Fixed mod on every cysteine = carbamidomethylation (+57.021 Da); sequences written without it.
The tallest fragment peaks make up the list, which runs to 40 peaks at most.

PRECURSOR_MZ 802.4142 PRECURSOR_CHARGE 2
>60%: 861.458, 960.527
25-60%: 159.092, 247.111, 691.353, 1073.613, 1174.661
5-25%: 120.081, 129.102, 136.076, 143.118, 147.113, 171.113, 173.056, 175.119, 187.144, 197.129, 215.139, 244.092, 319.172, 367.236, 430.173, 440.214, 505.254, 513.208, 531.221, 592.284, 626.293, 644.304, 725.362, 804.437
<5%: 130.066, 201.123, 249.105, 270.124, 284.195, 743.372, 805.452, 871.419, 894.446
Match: DGAWTLVGIVSWGSR 99%
PTMs: none
Elemental formula: C73H110N20O21
Calculated monoisotopic mass: 1602.8154 Da
Intensity explained: 77%
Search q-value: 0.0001
From protein: Chymotrypsinogen B2 (CTRB2, Q6GPI1)
Residues: 222-236
Neutral mass: 1602.814 Da
Fragment ions: [(861.458, "y8"), (960.527, "y9"), (159.092, "imm(W)"), (1174.661, "y11"), (1073.613, "y10"), (691.353, "y6"), (592.284, "y5"), (626.293, "b6-H2O"), (244.092, "b3"), (804.437, "y7"), (513.208, "b5-H2O"), (171.113, "int GI"), (531.221, "b5"), (215.139, "int TL"), (175.119, "y1"), (505.254, "y4"), (143.118, "int GI-CO"), (173.056, "b2"), (430.173, "b4"), (319.172, "y3"), (644.304, "b6"), (725.362, "b7-H2O"), (197.129, "int TL-H2O"), (187.144, "int TL-CO"), (743.372, "b7")]

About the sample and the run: Digestion was done with trypsin.